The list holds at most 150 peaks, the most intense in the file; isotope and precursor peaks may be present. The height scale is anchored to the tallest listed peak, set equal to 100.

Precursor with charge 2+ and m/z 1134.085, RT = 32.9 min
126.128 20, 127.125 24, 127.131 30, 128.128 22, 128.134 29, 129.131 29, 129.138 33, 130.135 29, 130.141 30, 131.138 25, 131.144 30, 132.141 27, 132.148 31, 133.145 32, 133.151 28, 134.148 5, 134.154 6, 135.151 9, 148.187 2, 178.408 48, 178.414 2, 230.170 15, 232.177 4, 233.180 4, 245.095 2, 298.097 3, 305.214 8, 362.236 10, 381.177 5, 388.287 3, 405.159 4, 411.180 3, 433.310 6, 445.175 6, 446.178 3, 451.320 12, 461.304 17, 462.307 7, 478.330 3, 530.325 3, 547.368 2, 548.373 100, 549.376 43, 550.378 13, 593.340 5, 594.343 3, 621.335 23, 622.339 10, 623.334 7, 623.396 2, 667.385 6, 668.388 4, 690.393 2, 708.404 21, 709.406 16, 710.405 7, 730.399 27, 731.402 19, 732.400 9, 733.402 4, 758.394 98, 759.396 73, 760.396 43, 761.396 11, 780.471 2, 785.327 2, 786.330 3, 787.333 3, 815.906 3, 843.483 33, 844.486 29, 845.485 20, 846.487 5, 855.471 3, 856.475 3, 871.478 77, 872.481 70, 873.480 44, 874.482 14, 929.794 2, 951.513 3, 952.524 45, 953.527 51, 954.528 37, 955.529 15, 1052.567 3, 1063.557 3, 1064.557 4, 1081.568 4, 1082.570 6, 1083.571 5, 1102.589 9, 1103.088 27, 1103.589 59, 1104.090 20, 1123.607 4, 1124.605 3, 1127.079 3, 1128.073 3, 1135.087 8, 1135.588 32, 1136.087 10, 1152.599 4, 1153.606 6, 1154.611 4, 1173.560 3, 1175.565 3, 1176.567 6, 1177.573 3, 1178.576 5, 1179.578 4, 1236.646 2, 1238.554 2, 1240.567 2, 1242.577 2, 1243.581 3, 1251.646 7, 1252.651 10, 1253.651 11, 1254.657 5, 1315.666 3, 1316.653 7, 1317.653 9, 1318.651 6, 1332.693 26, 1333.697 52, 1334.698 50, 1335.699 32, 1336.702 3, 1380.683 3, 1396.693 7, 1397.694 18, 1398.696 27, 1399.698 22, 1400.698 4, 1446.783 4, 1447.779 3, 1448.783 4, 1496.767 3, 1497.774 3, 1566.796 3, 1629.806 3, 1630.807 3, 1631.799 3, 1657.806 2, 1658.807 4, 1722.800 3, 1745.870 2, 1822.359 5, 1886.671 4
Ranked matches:
1. (tmtpro)-GVC(cam)HIPM(ox)AEPFC(cam)PK(tmtpro) (prob. 99%)
Molecular formula: C88[13C]14H161N21[15N]4O26S3
Intensity explained: 71%
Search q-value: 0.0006
Source protein: S-methyl-5'-thioadenosine phosphorylase (MTAP, Q13126)
Protein's organism: Homo sapiens
Residues whose order the peaks leave open: P6-M7
Assigned peaks: 126.13 reporter ion; 127.13 reporter ion; 127.13 reporter ion; 128.13 reporter ion; 128.13 reporter ion; 129.13 reporter ion; 129.14 reporter ion; 130.14 reporter ion; 130.14 reporter ion; 131.14 reporter ion; 131.14 reporter ion; 132.14 reporter ion; 132.15 reporter ion; 133.15 reporter ion; 133.15 reporter ion; 134.15 reporter ion; 134.15 reporter ion; 135.15 reporter ion; 245.10 int PM(ox); 298.10 int C(cam)H; 305.21 cleaved tag; 362.24 b1; 405.16 int PFC(cam); 411.18 int C(cam)HI; 433.31 a2; 445.18 int PM(ox)AE; 446.18 int PM(ox)AE isotope; 451.32 y1; 461.30 b2; 462.31 b2 isotope; 548.37 y2; 549.38 y2 isotope; 550.38 y2 2nd isotope; 593.34 a3; 594.34 a3 isotope; 621.34 b3; 622.34 b3 isotope; 690.39 y3-H2O; 708.40 y3; 709.41 y3 isotope; 710.41 y3 2nd isotope; 730.40 a4; 731.40 a4 isotope; 732.40 a4 2nd isotope; 733.40 a4 3rd isotope; 758.39 b4; 759.40 b4 isotope; 760.40 b4 2nd isotope; 761.40 b4 3rd isotope; 843.48 a5; 844.49 a5 isotope; 845.49 a5 2nd isotope; 846.49 a5 3rd isotope; 855.47 y4; 856.48 y4 isotope; 871.48 b5; 872.48 b5 isotope; 873.48 b5 2nd isotope; 874.48 b5 3rd isotope; 952.52 y5; 953.53 y5 isotope; 954.53 y5 2nd isotope; 955.53 y5 3rd isotope; 1063.56 y6-H2O; 1081.57 y6; 1152.60 y7; 1251.65 b9-CH4SO; 1252.65 b9-CH4SO isotope; 1253.65 b9-CH4SO 2nd isotope; 1254.66 b9-CH4SO 3rd isotope; 1332.69 y9-CH4SO; 1396.69 y9; 1629.81 y11-NH3; 1630.81 y11-NH3 isotope; 1631.80 y11-NH3 2nd isotope

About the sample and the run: The analysed material came from Homo sapiens. Sample conditions: strain: HCT116; material: cell lysate; extract: soluble fraction after 48-58 °C heat gradient; multiplexed treatments: water control, O-acetyl-ADP-ribose, ADP-ribose, nicotinamide, NAD, AMP (1 mM each). Digested with trypsin. Setup: Orbitrap Fusion Lumos, HCD.